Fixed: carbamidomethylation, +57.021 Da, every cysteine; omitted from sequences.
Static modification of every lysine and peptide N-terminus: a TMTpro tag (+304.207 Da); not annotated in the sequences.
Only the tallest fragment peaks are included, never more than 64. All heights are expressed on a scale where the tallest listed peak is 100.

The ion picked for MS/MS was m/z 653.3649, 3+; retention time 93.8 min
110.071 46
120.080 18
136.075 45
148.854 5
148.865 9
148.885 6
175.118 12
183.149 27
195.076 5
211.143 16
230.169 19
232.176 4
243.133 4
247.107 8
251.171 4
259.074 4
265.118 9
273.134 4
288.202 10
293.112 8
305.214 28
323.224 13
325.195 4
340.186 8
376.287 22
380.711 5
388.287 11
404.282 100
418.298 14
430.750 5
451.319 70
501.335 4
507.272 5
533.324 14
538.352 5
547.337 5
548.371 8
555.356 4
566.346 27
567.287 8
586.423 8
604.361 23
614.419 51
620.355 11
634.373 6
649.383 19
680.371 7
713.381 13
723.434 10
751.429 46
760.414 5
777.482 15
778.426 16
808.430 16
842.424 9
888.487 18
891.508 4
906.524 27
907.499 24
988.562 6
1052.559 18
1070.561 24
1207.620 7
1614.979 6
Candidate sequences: {"VPIYEPLEM[+15.9949]DK": "99%"}
Formula: C77[13C]14H146N14[15N]4O26S; Calculated monoisotopic mass: 1957.0727 Da; Precursor error: +0.1 ppm; Share of listed intensity explained: 55%; Cleavages seen: 9 of 10; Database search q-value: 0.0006; From protein: 5'-nucleotidase (Nt5e, Q61503); Location: 483-493; Organism: Mus musculus; Precursor neutral mass: 1957.073 Da; Order taken from the database: P6-L7
Labelled peaks: [(404.282, "b(1)"), (451.319, "y(1)"), (614.419, "b(3)"), (136.075, "immonium Y"), (305.214, "tag ion"), (566.346, "y(2)"), (183.149, "internal PI-CO"), (906.524, "b(5)"), (376.287, "a(1)"), (649.383, "y(3)-CH4SO"), (1052.559, "y(6)"), (778.426, "y(4)-CH4SO"), (211.143, "internal PI"), (777.482, "b(4)"), (713.381, "y(3)"), (265.118, "internal YE-CO"), (842.424, "y(4)"), (340.186, "internal EPL"), (293.112, "internal YE"), (586.423, "a(3)"), (988.562, "y(6)-CH4SO"), (501.335, "b(2)"), (891.508, "y(5)-CH4SO"), (243.133, "internal LE")]

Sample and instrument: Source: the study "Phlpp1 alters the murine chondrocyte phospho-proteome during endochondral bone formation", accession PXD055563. The sample derives from Mus musculus. Cell lysis in SDS/TEAB, S-trap trypsin digestion, TMTpro labelling, basic pH fractionation into 12 concatenated fractions; part analysed as total proteome, rest Fe-NTA phosphopeptide enriched; nanoLC C18 120 min gradient, Orbitrap Eclipse DDA. Sample conditions: material: chondrocytes; extract: total protein (unenriched); fraction: 03. Digestion enzyme: trypsin.